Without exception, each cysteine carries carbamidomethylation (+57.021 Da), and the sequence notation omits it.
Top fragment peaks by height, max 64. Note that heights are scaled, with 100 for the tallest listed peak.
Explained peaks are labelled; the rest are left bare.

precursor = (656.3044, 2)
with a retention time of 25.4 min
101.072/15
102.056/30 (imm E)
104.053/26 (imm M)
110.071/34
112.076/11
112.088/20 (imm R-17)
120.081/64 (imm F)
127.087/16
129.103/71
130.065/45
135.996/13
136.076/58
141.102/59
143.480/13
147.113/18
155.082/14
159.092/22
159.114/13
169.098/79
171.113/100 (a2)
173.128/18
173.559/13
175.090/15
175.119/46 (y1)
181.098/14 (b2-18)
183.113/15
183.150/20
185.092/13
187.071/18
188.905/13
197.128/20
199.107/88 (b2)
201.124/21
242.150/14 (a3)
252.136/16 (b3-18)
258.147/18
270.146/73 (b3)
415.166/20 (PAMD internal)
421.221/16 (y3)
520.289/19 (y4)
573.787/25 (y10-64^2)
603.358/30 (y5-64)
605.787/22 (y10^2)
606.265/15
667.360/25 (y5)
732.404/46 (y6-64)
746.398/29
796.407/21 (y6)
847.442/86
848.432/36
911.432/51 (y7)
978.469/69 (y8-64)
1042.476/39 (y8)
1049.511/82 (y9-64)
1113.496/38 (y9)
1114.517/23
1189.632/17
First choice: TPAMDEFVVM[Oxidation]R [high]
Intensity explained: 53%
Cleavages seen: 9 of 10
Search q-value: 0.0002
Source protein: Rhoptry kinase family protein ROP11 (Incomplete catalytic triad) (BN1205_068600, B9Q8A9)
Measured neutral mass: 1310.594 Da

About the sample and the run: Sample organism: Toxoplasma gondii RH. Experimental condition: strain: RH TIR1; material: tachyzoites grown in human foreskin fibroblasts; genotype: VMP1 auxin-inducible degron, HA-tagged; treatment: no auxin (IAA); time: 48 h post-infection; extract: anti-HA immunoprecipitate. The protein sample was treated with trypsin for digestion. Precursors were fragmented using HCD; instrument: Q Exactive HF.